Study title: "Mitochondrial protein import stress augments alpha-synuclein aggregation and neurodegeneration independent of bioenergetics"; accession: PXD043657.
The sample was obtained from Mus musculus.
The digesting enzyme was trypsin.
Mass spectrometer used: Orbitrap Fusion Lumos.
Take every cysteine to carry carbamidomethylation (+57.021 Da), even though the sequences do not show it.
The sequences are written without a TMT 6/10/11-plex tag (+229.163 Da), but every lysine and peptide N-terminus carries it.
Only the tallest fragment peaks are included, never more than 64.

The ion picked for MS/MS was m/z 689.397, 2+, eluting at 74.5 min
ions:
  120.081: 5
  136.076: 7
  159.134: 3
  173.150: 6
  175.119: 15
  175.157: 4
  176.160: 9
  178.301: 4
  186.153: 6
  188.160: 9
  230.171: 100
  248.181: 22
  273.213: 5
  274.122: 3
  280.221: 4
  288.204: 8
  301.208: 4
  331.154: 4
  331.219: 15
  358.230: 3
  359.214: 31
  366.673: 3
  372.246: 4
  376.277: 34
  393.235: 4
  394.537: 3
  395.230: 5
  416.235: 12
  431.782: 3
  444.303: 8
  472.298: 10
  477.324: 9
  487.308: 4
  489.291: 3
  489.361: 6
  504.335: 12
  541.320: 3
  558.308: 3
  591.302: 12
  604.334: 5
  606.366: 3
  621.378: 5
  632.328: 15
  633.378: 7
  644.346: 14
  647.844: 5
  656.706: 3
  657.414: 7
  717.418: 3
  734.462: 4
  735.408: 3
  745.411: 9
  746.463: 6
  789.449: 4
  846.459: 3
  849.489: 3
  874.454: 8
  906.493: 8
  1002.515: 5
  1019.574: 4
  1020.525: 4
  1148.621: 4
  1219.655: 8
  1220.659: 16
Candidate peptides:
- EICLEQK 99%
Modifications: only the fixed ones | Theoretical neutral mass: 1376.7739 Da | Protein: Junction-mediating and -regulatory protein (Jmy, Q9QXM1) | Location: 487-493 | Protein's organism: Mus musculus | Neutral mass: 1376.779 Da
Identified fragments:
y1+ +K 376.277
y2+ +Q 504.335
y3+ +E 633.378
y4+ +L 746.463
y5+ +C 906.493
y6+ +I 1019.574
b1+ +E 359.214
b2+ +I 472.298
b3+ +C 632.328
b4+ +L 745.411
b5+ +E 874.454
b6+ +Q 1002.515
y2-NH3+ 487.308
a1+ 331.219
a2+ 444.303
a3+ 604.334
a4+ 717.418
a5+ 846.459
tag ion 230.171
Likely also present: ADLDISGTK, 2+, precursor 689.40. Ions: b2+ 416.235, y2+ 477.324, y4+ 621.378, b4+ 644.346, y5+ 734.462, y6+ 849.489